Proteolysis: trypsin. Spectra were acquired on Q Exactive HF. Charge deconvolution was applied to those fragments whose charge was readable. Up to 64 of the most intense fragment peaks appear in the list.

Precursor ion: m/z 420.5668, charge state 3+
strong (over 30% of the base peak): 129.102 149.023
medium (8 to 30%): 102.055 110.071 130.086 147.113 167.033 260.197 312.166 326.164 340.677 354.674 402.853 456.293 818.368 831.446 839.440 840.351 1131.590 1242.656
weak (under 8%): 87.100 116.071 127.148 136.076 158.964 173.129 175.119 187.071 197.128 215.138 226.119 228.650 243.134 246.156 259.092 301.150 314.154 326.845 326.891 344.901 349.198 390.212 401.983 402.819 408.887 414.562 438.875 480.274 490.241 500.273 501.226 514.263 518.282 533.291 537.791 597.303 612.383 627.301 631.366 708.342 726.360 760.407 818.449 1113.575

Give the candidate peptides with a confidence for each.
1) KGN[Deamidated]KAEIEELK - almost certain, 99%

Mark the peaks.
ion	m/z
Imm-E	102.055
y1-18	129.102
y1-17	130.086
y1	147.113
y2	260.197
b3	301.150
precursor-18(3+)	414.562
y8(2+)	480.274
y4-18	500.273
y4	518.282
y9(2+)	537.791
y5	631.366
y6	760.407
y7	831.446
b10	1113.575
y10	1131.590

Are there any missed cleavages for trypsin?
Yes, 2: after K1 and K4.

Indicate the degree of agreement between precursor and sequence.
The calculated m/z equals 420.5662; accordingly, the error equals +1.3 ppm.

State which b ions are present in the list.
b3 and b10.

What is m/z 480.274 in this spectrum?
m/z 480.274 is identified as y8(2+), representing the last 8 residues (KAEIEELK), charge 2+.